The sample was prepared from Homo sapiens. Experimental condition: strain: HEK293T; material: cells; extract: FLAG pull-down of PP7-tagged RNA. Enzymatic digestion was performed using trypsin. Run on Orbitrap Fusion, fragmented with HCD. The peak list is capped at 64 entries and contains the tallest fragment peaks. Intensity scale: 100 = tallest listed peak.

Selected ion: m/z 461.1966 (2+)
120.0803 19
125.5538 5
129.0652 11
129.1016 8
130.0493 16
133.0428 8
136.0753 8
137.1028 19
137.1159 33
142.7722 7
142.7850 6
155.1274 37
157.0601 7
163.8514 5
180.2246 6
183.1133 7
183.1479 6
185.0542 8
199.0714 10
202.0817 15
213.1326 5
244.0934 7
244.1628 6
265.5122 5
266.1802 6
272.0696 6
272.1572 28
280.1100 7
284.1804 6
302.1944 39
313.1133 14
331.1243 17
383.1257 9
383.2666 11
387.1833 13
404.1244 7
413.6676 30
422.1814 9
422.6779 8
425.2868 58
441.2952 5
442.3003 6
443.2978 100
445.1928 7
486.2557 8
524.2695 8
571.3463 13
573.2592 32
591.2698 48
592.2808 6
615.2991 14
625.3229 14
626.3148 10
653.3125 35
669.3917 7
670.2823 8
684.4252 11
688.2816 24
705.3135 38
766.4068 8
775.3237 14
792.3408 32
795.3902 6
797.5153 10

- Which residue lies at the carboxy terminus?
  K, that is, lysine.

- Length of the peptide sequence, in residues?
  The peptide has 7 residues.

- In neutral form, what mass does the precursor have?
  Subtract 1.00728 from the m/z and multiply the result by 2: 920.379 Da.

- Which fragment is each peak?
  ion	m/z
y4	591.2698
y1	155.1274
y1-H2O	137.1159
y4-H2O	573.2592
y6	792.3408
immonium F	120.0803
b3	331.1243
b3-H2O	313.1133
y6-NH3	775.3237
immonium C(cam)	133.0428
b2	244.0934

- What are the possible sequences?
  ENSFEC[+57.0215]K[+8.0142] (fairly confident, 90%)